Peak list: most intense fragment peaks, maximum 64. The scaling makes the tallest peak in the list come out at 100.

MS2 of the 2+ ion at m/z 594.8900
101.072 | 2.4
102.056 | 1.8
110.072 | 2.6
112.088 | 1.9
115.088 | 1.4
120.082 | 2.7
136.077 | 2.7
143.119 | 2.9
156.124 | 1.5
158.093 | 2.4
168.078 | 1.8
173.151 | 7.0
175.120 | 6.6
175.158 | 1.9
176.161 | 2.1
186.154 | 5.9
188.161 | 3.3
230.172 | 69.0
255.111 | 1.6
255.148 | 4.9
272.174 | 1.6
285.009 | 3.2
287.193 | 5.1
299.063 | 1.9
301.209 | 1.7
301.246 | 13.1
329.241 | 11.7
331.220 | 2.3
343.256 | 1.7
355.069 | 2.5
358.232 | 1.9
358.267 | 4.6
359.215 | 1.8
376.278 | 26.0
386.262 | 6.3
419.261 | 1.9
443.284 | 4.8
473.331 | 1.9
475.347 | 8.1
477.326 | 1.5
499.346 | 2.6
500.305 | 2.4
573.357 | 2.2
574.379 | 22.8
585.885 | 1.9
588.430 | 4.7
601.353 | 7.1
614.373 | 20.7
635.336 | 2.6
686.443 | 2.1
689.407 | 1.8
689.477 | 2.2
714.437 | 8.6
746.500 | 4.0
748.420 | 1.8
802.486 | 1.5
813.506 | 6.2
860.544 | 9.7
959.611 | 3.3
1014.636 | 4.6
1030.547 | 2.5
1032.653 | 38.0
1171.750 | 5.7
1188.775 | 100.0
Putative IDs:
  (tmt)-VNGTLVK(tmt)	almost certain, 99%
Mods: a TMT 6/10/11-plex tag on the N-terminus and a TMT 6/10/11-plex tag on K7
Formula: C48[13C]8H99N11[15N]2O14
Monoisotopic mass: 1187.7644 Da
Precursor error: +0.9 ppm
Share of listed intensity explained: 59%
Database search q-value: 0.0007
Observed mass: 1187.765 Da
Order not shown by the fragments: none
Ion assignments:
mz,ion
376.28,y1
475.35,y2
588.43,y3
689.48,y4
746.50,y5
860.54,y6
329.24,b1
443.28,b2
500.31,b3
601.35,b4
714.44,b5
813.51,b6
358.27,y1-H2O
301.25,a1
573.36,a4
686.44,a5
585.89,p-H2O^2
1188.78,p
230.17,whole tag

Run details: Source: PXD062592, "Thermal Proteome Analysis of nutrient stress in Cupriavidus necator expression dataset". The sample material stems from Cupriavidus necator H16. Sample details: strain: H16; material: cells. Proteins were proteolysed with trypsin. Acquisition was done on Q Exactive. Charge deconvolution was applied to those fragments whose charge was readable.